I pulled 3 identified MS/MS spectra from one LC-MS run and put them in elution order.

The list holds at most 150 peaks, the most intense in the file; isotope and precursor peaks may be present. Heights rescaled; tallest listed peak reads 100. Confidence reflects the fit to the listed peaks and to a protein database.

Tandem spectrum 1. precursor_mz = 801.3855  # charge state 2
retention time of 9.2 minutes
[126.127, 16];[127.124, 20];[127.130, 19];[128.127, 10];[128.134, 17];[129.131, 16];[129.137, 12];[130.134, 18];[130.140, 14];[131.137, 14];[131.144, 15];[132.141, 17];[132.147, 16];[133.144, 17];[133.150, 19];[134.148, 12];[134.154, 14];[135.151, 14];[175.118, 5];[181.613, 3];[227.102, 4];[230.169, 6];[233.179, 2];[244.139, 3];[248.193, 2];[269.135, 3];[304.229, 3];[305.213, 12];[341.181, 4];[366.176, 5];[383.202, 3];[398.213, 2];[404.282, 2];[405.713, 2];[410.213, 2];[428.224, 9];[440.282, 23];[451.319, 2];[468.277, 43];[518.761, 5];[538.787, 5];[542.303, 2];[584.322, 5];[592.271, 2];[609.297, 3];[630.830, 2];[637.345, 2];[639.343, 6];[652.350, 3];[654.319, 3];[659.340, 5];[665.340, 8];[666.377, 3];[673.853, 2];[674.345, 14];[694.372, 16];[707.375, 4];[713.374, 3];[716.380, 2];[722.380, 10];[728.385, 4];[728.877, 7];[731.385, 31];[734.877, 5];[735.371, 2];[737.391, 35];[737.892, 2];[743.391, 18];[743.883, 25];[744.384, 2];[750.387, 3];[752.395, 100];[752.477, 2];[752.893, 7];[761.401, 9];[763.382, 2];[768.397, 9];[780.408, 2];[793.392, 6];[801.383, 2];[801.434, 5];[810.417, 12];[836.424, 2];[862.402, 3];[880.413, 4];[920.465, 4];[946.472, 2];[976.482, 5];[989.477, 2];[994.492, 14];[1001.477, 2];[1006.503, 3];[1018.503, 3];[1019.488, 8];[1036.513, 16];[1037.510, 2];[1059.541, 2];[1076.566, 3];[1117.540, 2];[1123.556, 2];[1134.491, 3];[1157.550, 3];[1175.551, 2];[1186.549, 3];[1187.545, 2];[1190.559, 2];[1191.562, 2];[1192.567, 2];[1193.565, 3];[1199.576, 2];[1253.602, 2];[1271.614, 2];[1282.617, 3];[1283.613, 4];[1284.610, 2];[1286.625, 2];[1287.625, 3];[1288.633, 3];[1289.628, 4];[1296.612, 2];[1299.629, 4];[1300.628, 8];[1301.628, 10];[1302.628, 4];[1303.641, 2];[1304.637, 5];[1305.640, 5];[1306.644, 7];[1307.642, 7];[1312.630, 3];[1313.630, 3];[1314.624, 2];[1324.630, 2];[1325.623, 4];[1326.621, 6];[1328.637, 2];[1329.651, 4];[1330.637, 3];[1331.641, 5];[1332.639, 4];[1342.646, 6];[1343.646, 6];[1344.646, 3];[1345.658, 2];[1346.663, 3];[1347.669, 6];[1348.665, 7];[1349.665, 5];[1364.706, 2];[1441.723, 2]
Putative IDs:
  [TMTpro]-YPEPERPSS[Phospho]R (prob. 90%)
  [TMTpro]-YPEPERPS[Phospho]SR (prob. 10%)
Too few site-determining ions to place the modification firmly.
Share of listed intensity explained: 54%
Fragment ions for the leading candidate:
| m/z | ion |
|---|---|
| 752.40 | prec-H3PO4 2+ |
| 468.28 | b1 |
| 440.28 | a1 |
| 127.12 | reporter |
| 127.13 | reporter |
| 133.15 | reporter |
| 130.13 | reporter |
| 128.13 | reporter |
| 132.14 | reporter |
| 133.14 | reporter |
| 694.37 | b3 |
| 129.13 | reporter |
| 1036.51 | y9-H3PO4 |
| 126.13 | reporter |
| 132.15 | reporter |
| 131.14 | reporter |
| 135.15 | reporter |
| 130.14 | reporter |
| 131.14 | reporter |
| 134.15 | reporter |
| 129.14 | reporter |
| 305.21 | tag ion |
| 134.15 | reporter |
| 810.42 | y7-H3PO4 |
| 128.13 | reporter |
| 428.22 | y4-H3PO4 |
| 665.34 | b9-H3PO4 2+ |
| 752.89 | prec-H3PO4 2+ isotope |
| 518.76 | y9-H3PO4 2+ |
| 584.32 | y5-H3PO4 |
| 175.12 | y1 |
| 538.79 | b6 2+ |
| 920.47 | b5 |
| 383.20 | internal-PER |
| 1076.57 | b6 |
| 609.30 | internal-PEPER |
| 244.14 | y2-H3PO4 |
| 1134.49 | y9 |
| 713.37 | y6-H3PO4 |
| 666.38 | a3 |
| 801.38 | prec 2+ |
| 405.71 | y7-H3PO4 2+ |
| 1059.54 | b6-NH3 |
| 630.83 | b8 2+ |
| 1037.51 | y9-H3PO4 isotope |

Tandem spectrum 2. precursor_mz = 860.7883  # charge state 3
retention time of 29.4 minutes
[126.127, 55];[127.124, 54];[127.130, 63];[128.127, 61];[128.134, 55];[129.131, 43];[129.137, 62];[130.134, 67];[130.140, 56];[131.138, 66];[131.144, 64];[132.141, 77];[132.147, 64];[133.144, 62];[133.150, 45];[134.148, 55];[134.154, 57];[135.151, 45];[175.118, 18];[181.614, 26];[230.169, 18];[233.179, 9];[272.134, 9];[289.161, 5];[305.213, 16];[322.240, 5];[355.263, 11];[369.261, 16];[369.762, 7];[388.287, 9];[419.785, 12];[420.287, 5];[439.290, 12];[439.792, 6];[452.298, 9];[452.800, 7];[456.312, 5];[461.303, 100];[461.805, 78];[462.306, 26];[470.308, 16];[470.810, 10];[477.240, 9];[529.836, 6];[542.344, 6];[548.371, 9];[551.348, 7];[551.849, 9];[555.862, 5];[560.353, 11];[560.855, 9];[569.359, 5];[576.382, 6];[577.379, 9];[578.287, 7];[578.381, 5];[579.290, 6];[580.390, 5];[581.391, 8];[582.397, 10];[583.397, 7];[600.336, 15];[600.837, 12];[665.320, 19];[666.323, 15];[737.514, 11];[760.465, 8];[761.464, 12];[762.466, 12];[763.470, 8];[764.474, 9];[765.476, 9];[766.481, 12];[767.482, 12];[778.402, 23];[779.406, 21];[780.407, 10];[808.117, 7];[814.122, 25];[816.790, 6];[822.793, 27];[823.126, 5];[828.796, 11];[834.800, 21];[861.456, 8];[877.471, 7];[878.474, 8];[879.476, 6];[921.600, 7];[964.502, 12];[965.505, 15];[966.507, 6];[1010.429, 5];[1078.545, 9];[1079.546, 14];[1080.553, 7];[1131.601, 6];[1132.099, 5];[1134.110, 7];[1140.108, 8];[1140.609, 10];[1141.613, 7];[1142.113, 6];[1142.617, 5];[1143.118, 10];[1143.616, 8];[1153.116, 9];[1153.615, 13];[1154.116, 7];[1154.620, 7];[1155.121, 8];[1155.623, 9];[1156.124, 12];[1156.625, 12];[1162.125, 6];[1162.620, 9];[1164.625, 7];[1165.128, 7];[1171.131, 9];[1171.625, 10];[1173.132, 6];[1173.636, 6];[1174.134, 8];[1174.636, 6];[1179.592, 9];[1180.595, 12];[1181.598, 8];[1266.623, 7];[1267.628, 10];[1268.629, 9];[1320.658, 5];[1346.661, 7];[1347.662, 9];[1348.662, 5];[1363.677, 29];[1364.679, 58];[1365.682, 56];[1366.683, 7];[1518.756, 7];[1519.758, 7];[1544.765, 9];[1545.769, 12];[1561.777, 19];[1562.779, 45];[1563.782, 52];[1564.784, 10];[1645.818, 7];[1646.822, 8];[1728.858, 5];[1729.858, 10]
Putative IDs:
  [TMTpro]-K[TMTpro]TT[Phospho]PTPSTNSVLSTSTNR (prob. 95%)
Share of listed intensity explained: 62%; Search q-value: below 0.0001
Fragment ions:
| m/z | ion |
|---|---|
| 461.30 | b3-H3PO4 2+ |
| 461.81 | b3-H3PO4 2+ isotope |
| 132.14 | reporter |
| 130.13 | reporter |
| 131.14 | reporter |
| 131.14 | reporter |
| 132.15 | reporter |
| 127.13 | reporter |
| 133.14 | reporter |
| 129.14 | reporter |
| 128.13 | reporter |
| 134.15 | reporter |
| 130.14 | reporter |
| 128.13 | reporter |
| 134.15 | reporter |
| 126.13 | reporter |
| 127.12 | reporter |
| 135.15 | reporter |
| 133.15 | reporter |
| 129.13 | reporter |
| 1363.68 | y13 |
| 462.31 | b3-H3PO4 2+ 2nd isotope |
| 778.40 | y7 |
| 779.41 | y7 isotope |
| 1561.78 | y15 |
| 665.32 | y6 |
| 175.12 | y1 |
| 305.21 | tag ion |
| 369.26 | b1 2+ |
| 666.32 | y6 isotope |
| 600.34 | b5-H2O 2+ |
| 600.84 | b5-H2O 2+ isotope |
| 964.50 | y9 |
| 1180.60 | y11 isotope |
| 419.79 | b2 2+ |
| 560.35 | b5-H3PO4 2+ |
| 737.51 | b1 |
| 780.41 | y7 2nd isotope |
| 1078.55 | y10 |
| 1347.66 | y13-NH3 isotope |
| 477.24 | y4 |
| 272.13 | y2-NH3 |
| 1179.59 | y11 |
| 560.86 | b5-H3PO4 2+ isotope |
| 1181.60 | y11 2nd isotope |
| 878.47 | y8 isotope |
| 877.47 | y8 |
| 578.29 | y5 |
| 1346.66 | y13-NH3 |
| 369.76 | b1 2+ isotope |
| 921.60 | b3-H3PO4 |
| 1266.62 | y12 |
| 579.29 | y5 isotope |
| 879.48 | y8 2nd isotope |
| 289.16 | y2 |
| 420.29 | b2 2+ isotope |
| 1348.66 | y13-NH3 2nd isotope |

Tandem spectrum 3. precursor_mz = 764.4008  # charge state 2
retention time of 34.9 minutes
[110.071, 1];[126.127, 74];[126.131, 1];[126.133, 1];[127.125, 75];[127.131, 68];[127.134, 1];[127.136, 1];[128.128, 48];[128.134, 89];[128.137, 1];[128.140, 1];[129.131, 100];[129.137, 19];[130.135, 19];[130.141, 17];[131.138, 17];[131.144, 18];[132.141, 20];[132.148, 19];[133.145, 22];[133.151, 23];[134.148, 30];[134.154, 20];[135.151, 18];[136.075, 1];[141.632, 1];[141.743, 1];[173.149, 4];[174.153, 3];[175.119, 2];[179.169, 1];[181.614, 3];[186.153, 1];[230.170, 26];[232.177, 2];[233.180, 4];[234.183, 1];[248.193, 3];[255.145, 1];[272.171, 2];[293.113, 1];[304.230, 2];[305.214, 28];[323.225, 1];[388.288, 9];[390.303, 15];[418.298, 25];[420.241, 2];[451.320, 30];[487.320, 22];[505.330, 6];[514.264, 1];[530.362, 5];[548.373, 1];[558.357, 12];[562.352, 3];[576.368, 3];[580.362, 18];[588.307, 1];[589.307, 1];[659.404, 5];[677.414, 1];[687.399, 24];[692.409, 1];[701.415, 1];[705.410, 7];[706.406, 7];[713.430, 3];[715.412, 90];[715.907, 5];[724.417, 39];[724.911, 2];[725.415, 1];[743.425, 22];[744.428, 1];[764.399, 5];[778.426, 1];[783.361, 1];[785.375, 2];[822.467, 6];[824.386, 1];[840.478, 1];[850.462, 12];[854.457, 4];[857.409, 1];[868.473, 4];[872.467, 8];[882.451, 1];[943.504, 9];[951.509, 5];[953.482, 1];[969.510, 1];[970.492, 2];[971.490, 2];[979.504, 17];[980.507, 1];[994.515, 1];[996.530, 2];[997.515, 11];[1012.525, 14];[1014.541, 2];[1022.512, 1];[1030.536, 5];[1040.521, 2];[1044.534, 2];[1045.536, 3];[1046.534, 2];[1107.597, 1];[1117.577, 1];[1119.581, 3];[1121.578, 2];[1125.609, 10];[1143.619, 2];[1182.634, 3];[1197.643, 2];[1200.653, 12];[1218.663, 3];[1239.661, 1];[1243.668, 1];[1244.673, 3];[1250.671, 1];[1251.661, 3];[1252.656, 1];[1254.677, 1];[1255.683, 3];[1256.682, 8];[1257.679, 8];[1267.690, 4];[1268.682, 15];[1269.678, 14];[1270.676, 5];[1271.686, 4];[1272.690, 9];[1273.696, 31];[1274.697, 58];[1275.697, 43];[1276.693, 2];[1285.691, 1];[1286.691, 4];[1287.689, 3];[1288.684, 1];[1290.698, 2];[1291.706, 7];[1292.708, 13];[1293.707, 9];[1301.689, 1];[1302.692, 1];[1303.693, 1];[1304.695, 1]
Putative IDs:
  [TMTpro]-LS[Phospho]AEYEK[TMTpro] (prob. 99%)
Share of listed intensity explained: 68%; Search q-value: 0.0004
Fragment ions:
| m/z | ion |
|---|---|
| 129.13 | reporter |
| 715.41 | prec-H3PO4 2+ |
| 128.13 | reporter |
| 127.13 | reporter |
| 126.13 | reporter |
| 127.13 | reporter |
| 128.13 | reporter |
| 134.15 | reporter |
| 451.32 | y1 |
| 305.21 | tag ion |
| 418.30 | b1 |
| 687.40 | b4-H3PO4 |
| 133.15 | reporter |
| 743.43 | y3 |
| 133.15 | reporter |
| 487.32 | b2-H3PO4 |
| 132.14 | reporter |
| 134.15 | reporter |
| 132.15 | reporter |
| 130.14 | reporter |
| 129.14 | reporter |
| 131.14 | reporter |
| 135.15 | reporter |
| 580.36 | y2 |
| 979.50 | b6-H3PO4 |
| 131.14 | reporter |
| 130.14 | reporter |
| 390.30 | a1 |
| 1012.53 | y6-H3PO4 |
| 558.36 | b3-H3PO4 |
| 850.46 | b5-H3PO4 |
| 943.50 | y5 |
| 872.47 | y4 |
| 764.40 | prec 2+ |
| 715.91 | prec-H3PO4 2+ isotope |
| 854.46 | y4-H2O |
| 562.35 | y2-H2O |
| 785.38 | b4 |
| 136.08 | imm(Y) |
| 127.13 | reporter |
| 128.14 | reporter |
| 128.14 | reporter |
| 127.14 | reporter |
| 126.13 | reporter |
| 980.51 | b6-H3PO4 isotope |
| 744.43 | y3 isotope |
| 126.13 | reporter |
| 725.42 | y3-H2O |
| 293.11 | internal-EY |

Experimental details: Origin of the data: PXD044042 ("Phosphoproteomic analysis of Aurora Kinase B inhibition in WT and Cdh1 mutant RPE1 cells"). The material is from Homo sapiens. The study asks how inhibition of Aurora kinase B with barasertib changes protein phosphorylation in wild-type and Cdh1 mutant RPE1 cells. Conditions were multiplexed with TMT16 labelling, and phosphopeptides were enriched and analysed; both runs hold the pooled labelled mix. Sample details: strain: RPE1; material: cells; tmt mix: wild type and Cdh1 mutant, barasertib and untreated. Protease used: trypsin. Measured on Orbitrap Eclipse (HCD).